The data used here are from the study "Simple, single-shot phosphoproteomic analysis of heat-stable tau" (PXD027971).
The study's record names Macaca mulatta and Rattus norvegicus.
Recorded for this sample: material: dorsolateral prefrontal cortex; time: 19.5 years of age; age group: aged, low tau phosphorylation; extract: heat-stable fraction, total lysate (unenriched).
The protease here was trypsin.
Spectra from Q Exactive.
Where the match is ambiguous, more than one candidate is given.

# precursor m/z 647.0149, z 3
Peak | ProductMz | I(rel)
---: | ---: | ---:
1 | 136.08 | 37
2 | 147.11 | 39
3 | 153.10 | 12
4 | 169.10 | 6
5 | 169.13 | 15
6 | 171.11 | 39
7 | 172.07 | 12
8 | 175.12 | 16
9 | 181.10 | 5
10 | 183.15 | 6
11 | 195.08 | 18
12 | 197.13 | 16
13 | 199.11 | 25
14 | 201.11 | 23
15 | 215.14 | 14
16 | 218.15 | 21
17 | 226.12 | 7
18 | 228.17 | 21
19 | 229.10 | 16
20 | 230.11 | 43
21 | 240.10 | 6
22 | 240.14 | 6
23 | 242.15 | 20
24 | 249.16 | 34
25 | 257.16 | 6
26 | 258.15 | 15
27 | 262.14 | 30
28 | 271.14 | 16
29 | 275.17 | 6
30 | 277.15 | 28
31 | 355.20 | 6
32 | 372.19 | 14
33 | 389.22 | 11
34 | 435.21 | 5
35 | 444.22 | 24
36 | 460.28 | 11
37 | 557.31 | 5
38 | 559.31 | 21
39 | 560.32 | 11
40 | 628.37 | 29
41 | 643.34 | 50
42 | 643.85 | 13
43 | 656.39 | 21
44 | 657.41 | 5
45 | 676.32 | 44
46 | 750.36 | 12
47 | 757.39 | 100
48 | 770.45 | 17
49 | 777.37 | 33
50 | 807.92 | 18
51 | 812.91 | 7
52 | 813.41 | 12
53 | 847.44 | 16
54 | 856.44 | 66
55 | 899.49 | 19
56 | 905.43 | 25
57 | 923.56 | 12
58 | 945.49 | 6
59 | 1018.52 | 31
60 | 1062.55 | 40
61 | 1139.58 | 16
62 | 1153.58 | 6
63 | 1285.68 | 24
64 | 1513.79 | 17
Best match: VKPTPMPSRPSTTPSIDK [probable]
Modifications: none | Theoretical neutral mass: 1938.0244 Da | Precursor mass error: -0.8 ppm | Explained intensity: 29% | Cleavages seen: 8 of 17 | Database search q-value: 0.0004
Peak annotations:
m/z 147.11: y1
m/z 228.17: b2
m/z 262.14: y2
m/z 559.31: y5
m/z 643.34: y12(2+)
m/z 757.39: y14(2+)
m/z 807.92: y15(2+)
m/z 856.44: y16(2+)
m/z 945.49: y9
m/z 1285.68: y12
Likely interfering peptide: LYLQTPTSSER/2 at m/z 647.84, with y1 175.12, b2 277.15, y6 676.32, y7 777.37, y8 905.43, y9 1018.52